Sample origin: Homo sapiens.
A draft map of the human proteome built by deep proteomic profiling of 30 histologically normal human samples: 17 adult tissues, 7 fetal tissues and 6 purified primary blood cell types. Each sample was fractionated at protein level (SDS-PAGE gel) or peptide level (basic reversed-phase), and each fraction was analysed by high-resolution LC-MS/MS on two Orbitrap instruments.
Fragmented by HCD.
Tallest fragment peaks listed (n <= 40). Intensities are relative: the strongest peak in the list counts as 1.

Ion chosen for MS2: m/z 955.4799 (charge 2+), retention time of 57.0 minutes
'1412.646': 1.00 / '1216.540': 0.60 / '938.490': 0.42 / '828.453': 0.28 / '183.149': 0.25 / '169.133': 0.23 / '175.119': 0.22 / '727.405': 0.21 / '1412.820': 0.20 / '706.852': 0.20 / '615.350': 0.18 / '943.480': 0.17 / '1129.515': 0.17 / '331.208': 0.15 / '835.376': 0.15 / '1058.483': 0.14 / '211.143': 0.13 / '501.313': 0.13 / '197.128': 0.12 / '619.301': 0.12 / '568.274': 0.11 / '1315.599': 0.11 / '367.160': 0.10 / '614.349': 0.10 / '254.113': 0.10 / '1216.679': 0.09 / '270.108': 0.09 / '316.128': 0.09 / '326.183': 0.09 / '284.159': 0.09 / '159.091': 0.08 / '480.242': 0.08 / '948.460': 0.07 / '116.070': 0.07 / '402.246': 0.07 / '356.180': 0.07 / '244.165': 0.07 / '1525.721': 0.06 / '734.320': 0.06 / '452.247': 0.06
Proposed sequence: ESAPLPVSADDTPEVLNR
How sure: strong, 90%
Molecular formula: C81H132N22O31
Theoretical neutral mass: 1908.9429 Da
Mass error: +1.2 ppm
Explained intensity: 24%
Source protein: Phosphatidate cytidylyltransferase 2 (CDS2, O95674)
Protein positions: 40-57
Taxon: Homo sapiens
Fragment annotation: 828.453 y7, 175.119 y1, 727.405 y6, 706.852 y13(2+), 943.480 y8, 501.313 y4, 367.160 b4-H2O, 270.108 b3-H2O, 284.159 int(PVS), 480.242 b5-H2O, 402.246 y3